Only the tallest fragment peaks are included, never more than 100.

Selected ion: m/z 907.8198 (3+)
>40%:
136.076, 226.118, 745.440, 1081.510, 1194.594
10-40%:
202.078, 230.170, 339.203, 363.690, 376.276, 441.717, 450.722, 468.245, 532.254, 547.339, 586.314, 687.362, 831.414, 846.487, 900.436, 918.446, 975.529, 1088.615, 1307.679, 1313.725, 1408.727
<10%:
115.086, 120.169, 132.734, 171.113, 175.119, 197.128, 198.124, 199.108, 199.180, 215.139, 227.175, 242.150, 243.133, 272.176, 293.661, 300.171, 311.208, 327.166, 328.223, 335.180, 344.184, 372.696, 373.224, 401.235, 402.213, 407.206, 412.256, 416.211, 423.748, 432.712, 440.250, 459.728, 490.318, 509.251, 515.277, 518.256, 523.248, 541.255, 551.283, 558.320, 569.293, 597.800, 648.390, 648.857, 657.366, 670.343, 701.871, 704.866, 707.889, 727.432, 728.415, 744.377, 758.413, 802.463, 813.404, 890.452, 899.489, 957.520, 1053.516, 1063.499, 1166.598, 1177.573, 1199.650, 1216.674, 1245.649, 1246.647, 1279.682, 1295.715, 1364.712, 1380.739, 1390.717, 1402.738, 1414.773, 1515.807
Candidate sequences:
  (tmt)-GNNATGSSYLITPQIETPTGNK(tmt) [0.99]
Modified residues: a TMT 6/10/11-plex tag on the N-terminus and a TMT 6/10/11-plex tag on K22
Monoisotopic mass: 2720.4387 Da
Precursor mass error: -0.4 ppm
Explained intensity: 82%
Bonds covered: 20 of 21
Protein match: T9SS type A sorting domain-containing protein (EU348_08875, A0A411DLN2)
Peptide ends: one end was not made by the enzyme
Fragment assignments:
  136.08 imm. Y
  171.11 internal TP-CO
  197.13 internal IT-H2O
  198.12 internal PQ-CO
  199.11 internal TP
  199.18 internal LI-CO
  215.14 internal IT
  226.12 internal PQ
  227.18 internal LI
  230.17 whole tag
  242.15 internal QI
  243.13 internal IE
  327.17 internal TPQ
  328.22 internal LIT
  339.20 internal PQI
  344.18 internal IET
  373.22 y5^2
  376.28 y1
  401.24 b2
  423.75 y6^2
  440.25 internal ITPQ
  468.25 internal PQIE
  490.32 y2
  515.28 b3
  547.34 y3
  558.32 a4
  569.29 b4-NH3
  586.31 b4
  648.39 y4
  648.86 y10-NH3^2
  657.37 y10^2
  687.36 b5
  707.89 y11^2
  727.43 y5-H2O
  728.42 y5-NH3
  744.38 b6
  745.44 y5
  813.40 b7-H2O
  831.41 b7
  846.49 y6
  890.45 a8
  900.44 b8-H2O
  918.45 b8
  957.52 y7-H2O
  975.53 y7
  1053.52 a9
  1063.50 b9-H2O
  1081.51 b9
  1088.62 y8
  1166.60 a10
  1177.57 b10-NH3
  1194.59 b10
  1199.65 y9-NH3
  1216.67 y9
  1279.68 a11
  1295.72 y10-H2O
  1307.68 b11
  1313.73 y10
  1380.74 a12
  1390.72 b12-H2O
  1408.73 b12
  1414.77 y11

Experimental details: The sample material stems from Chryseobacterium sp. P567. Recorded for this sample: strain: WX1; material: cells; time: 24 h; medium: doxycycline degradation medium. Proteins were proteolysed with trypsin. The instrument in this experiment was Orbitrap Exploris 480; ions were fragmented by HCD.